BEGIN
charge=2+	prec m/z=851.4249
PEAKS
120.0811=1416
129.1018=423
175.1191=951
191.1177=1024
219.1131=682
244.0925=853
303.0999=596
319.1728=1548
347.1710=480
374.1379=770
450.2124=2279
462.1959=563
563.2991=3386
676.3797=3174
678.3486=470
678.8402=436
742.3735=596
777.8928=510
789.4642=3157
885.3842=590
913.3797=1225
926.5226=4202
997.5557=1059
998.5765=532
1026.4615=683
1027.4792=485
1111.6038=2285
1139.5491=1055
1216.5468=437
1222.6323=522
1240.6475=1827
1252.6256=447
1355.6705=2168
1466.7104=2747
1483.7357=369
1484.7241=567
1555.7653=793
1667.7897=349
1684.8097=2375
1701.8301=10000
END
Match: FAQDENAHLIIMGSR (99%)
Mods: none; Elemental formula: C73H116N22O23S; Calculated monoisotopic mass: 1700.8304 Da; Precursor error: +2.8 ppm; Matched intensity: 86%; Protein: UspA domain-containing protein (NEMVEDRAFT_v1g244537, A7SDN9); Species: Nematostella vectensis; Residues the ladder does not order: G13-S14
Peaks accounted for: 175.12 = y1 | 319.17 = y3 | 450.21 = y4 | 563.30 = y5 | 676.38 = y6 | 789.46 = y7 | 926.52 = y8 | 997.56 = y9 | 1111.60 = y10 | 1240.65 = y11 | 1355.67 = y12 | 1483.74 = y13 | 742.37 = y13++ | 777.89 = y14++ | 219.11 = b2 | 347.17 = b3 | 462.20 = b4 | 913.38 = b8 | 1026.46 = b9 | 1139.55 = b10 | 1252.63 = b11 | 1222.63 = y11-H2O | 1466.71 = y13-NH3 | 191.12 = a2 | 885.38 = a8 | 1701.83 = p | 244.09 = int(QD) | 120.08 = immonium F

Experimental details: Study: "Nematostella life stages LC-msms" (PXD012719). Sample: Nematostella vectensis. Cleaved with trypsin. Spectrometer: Q Exactive. Multiply charged fragments may be listed at their singly charged m/z, since the data were charge-deconvoluted.